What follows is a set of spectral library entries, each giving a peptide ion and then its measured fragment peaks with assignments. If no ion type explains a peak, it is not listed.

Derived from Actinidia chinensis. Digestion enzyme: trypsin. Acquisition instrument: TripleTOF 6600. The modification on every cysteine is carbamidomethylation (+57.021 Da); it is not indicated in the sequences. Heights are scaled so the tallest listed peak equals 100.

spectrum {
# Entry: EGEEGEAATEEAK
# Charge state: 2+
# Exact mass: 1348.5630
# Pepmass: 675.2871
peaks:
218.151[7] (y2)
259.093[11] (int. EE)
298.104[31] (b3-H2O)
316.116[13] (b3)
347.196[15] (y3)
445.152[11] (b4)
476.237[18] (y4)
484.168[15] (b5-H2O)
577.281[42] (y5)
631.291[8] (y6-NH3)
648.321[41] (y6)
666.283[8] (prec-H2O^2)
684.247[15] (b7-H2O)
701.337[5] (y7-H2O)
702.244[5] (b7)
719.352[57] (y7)
755.281[8] (b8-H2O)
830.391[7] (y8-H2O)
848.405[33] (y8)
905.427[100] (y9)
1016.459[11] (y10-H2O)
1034.461[28] (y10)
1132.444[3] (b11)
1163.513[3] (y11)
1203.483[3] (b12)
1220.552[2] (y12)
1349.575[57] (prec)
}
Assignment confidence: very high

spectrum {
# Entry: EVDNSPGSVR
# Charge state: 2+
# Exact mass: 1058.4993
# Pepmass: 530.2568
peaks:
175.117[7] (y1)
201.124[16] (a2)
202.079[4] (int. NS)
229.118[10] (b2)
274.192[4] (y2)
317.109[7] (int. DNS)
344.146[6] (b3)
361.214[4] (y3)
407.199[4] (y8-H2O^2)
418.238[13] (y4)
515.293[100] (y5)
521.253[10] (prec-H2O^2)
521.741[6] (prec-NH3^2)
527.209[34] (b5-H2O)
584.325[7] (y6-H2O)
602.322[27] (y6)
699.343[7] (y7-NH3)
716.365[27] (y7)
814.357[12] (y8-NH3)
831.395[78] (y8)
}
Assignment confidence: very high

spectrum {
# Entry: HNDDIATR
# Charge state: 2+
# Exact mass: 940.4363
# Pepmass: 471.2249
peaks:
110.071[49] (imm(H))
158.092[2] (y1-NH3)
175.117[6] (y1)
252.107[12] (b2)
349.129[2] (b3-H2O)
367.137[4] (b3)
460.289[14] (y4)
462.216[8] (prec-H2O^2)
462.713[11] (prec-NH3^2)
482.168[13] (b4)
575.317[8] (y5)
595.249[1] (b5)
666.284[3] (b6)
690.340[45] (y6)
787.354[6] (y7-NH3)
804.387[100] (y7)
}
Assignment confidence: very high